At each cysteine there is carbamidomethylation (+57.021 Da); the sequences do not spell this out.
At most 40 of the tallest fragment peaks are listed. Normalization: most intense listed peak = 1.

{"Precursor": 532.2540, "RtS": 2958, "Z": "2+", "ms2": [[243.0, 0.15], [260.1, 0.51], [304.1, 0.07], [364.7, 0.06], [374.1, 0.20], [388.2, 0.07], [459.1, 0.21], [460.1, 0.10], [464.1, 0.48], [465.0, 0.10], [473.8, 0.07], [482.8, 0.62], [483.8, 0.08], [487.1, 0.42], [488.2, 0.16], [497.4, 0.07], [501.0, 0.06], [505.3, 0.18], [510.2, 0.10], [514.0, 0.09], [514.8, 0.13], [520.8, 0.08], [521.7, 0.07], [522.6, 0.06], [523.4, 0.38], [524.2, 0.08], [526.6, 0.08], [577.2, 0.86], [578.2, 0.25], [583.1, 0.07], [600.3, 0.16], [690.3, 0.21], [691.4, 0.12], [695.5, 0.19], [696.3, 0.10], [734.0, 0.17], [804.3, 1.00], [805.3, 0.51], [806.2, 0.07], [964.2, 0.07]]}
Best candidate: VCNILCER
Confidence: very strong, 99%
Modifications: only the fixed ones | Precursor mass error: -1.5 ppm | Matched intensity: 75% | Bond coverage: 6 of 7
Explained peaks: 243.0 b(2)-17; 260.1 b(2); 304.1 y(2); 374.1 b(3); 464.1 y(3); 465.0 y(3) iso1; 473.8 y(7)-18^2+; 482.8 y(7)^2+; 487.1 b(4); 488.2 b(4) iso1; 523.4 precursor-18^2+; 577.2 y(4); 578.2 y(4) iso1; 600.3 b(5); 690.3 y(5); 691.4 y(5) iso1; 804.3 y(6); 805.3 y(6) iso1; 964.2 y(7)

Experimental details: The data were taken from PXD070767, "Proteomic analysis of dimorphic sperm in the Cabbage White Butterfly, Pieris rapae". This sample is of Pieris rapae rapae origin. Conditions of this sample: health: wild-caught adult male. The protease here was trypsin. Spectra were recorded on Orbitrap Fusion Lumos using CID fragmentation. Fragment m/z values are accurate only to about 0.5.